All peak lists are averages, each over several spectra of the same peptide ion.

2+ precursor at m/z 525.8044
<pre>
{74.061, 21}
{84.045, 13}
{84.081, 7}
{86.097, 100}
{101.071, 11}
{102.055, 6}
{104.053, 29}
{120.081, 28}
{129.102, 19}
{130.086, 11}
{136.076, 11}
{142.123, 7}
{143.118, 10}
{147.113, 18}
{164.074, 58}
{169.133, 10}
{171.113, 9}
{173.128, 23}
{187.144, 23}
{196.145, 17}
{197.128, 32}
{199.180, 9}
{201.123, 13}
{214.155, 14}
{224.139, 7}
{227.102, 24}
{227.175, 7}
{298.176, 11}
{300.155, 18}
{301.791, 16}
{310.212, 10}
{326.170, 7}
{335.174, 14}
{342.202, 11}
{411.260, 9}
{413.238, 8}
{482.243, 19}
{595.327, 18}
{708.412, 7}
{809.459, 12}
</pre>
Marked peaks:
imm(T)	74.061
imm(Q-NH3)	84.045
imm(K-NH3)	84.081
imm(L/I)	86.097
a1	101.071
imm(M)	104.053
imm(F)	120.081
y1-H2O	129.102
y1-NH3	130.086
y1	147.113
int(LL-CO)	199.180
a2	214.155
b2-H2O	224.139
int(LL)	227.175
b3-NH3	326.170
y3	335.174
y4	482.243
y5	595.327
y6	708.412
y7	809.459
Assignment: QLTLLFGMK
Conf.: 99%
Bonds covered: 6 of 8
From protein: Putative NAD(P)-binding protein YbjT (ybjT, P75822)
Location: 404-412
Order taken from the database: Q1-L2, G7-M8

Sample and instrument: The origin of the sample is Escherichia coli. The fragments were produced by HCD.